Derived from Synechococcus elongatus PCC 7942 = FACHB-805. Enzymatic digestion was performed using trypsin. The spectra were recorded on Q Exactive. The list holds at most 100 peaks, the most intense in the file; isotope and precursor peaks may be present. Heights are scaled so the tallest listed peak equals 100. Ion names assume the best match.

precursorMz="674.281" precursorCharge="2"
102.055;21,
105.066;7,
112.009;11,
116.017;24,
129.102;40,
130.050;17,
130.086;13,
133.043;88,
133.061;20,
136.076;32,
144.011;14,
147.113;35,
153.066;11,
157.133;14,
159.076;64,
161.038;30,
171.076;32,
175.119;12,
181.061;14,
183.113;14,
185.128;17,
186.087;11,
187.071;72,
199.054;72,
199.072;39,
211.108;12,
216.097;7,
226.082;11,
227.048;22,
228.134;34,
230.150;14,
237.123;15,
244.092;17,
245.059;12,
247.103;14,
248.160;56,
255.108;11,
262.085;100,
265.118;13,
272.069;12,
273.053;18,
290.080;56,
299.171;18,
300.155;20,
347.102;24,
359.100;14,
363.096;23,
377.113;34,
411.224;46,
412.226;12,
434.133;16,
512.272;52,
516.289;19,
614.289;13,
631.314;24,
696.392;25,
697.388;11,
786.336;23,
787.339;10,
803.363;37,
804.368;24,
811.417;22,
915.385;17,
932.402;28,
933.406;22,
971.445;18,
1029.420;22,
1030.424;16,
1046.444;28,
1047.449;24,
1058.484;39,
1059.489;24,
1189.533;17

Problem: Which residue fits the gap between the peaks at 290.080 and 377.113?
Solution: The spacing comes out at 87.033. That corresponds to serine (S), residue mass 87.032.

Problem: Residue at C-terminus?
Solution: That is lysine (K).

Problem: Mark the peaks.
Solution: 262.09: a2, 133.04: a1, 248.16: y2, 290.08: b2, 512.27: y4, 411.22: y3, 129.10: y1-H2O, 1058.48: y9, 147.11: y1, 377.11: b3, 136.08: imm Y, 696.39: y6, 1059.49: y9 iso1, 347.10: int C(cam)DA, 363.10: int SC(cam)D, 811.42: y7, 102.06: imm E, 300.16: int DAL, 971.45: y8, 434.13: int SC(cam)DA, 230.15: y2-H2O, 359.10: b3-H2O, 130.09: y1-NH3, 272.07: b2-H2O, 412.23: y3 iso1

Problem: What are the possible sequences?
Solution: C(cam)ESC(cam)DALTYTK (confidence 99%)

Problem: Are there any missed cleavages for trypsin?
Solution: Zero missed sites.